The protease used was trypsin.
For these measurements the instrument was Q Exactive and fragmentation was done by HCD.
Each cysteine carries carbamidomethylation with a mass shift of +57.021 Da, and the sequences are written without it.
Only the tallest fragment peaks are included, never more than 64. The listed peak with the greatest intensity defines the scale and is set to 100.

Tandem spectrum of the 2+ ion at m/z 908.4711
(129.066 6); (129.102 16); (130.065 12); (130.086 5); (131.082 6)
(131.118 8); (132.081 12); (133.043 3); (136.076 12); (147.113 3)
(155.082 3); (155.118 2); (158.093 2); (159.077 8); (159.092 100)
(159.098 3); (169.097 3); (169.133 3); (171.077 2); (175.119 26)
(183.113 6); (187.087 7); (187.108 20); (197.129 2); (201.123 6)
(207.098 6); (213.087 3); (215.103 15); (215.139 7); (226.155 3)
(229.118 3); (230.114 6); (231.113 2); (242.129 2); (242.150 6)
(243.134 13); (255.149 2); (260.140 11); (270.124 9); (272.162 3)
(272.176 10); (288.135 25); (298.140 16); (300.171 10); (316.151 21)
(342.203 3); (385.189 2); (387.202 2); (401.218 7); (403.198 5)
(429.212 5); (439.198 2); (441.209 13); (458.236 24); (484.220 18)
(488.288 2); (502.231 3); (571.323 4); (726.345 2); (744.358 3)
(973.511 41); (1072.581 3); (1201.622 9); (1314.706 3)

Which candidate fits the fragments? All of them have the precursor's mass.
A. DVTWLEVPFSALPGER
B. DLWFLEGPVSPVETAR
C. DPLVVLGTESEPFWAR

Pick A, DVTWLEVPFSALPGER.

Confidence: near certain, 99%
Ion assignments:
m/z 131.082: int(SA-CO)
m/z 155.082: int(PG)
m/z 158.093: y1-NH3
m/z 159.077: int(SA)
m/z 159.092: imm(W)
m/z 169.133: int(VP-CO)
m/z 175.119: y1
m/z 183.113: int(VT-H2O)
m/z 187.108: a2
m/z 197.129: int(VP)
m/z 201.123: int(VT)
m/z 215.103: b2
m/z 215.139: int(LE-CO)
m/z 229.118: int(EV)
m/z 243.134: int(LE)
m/z 260.140: int(TW-CO)
m/z 270.124: int(TW-H2O)
m/z 272.162: int(SAL)
m/z 272.176: int(WL-CO)
m/z 288.135: int(TW)
m/z 298.140: b3-H2O
m/z 300.171: int(WL)
m/z 316.151: b3
m/z 342.203: int(LEV)
m/z 387.202: int(VTW)
m/z 401.218: int(TWL)
m/z 403.198: int(PFSA)
m/z 429.212: int(WLE)
m/z 441.209: y4-NH3
m/z 458.236: y4
m/z 484.220: b4-H2O
m/z 502.231: b4
m/z 571.323: y5
m/z 726.345: b6-H2O
m/z 744.358: b6
m/z 973.511: y9
m/z 1072.581: y10
m/z 1201.622: y11
m/z 1314.706: y12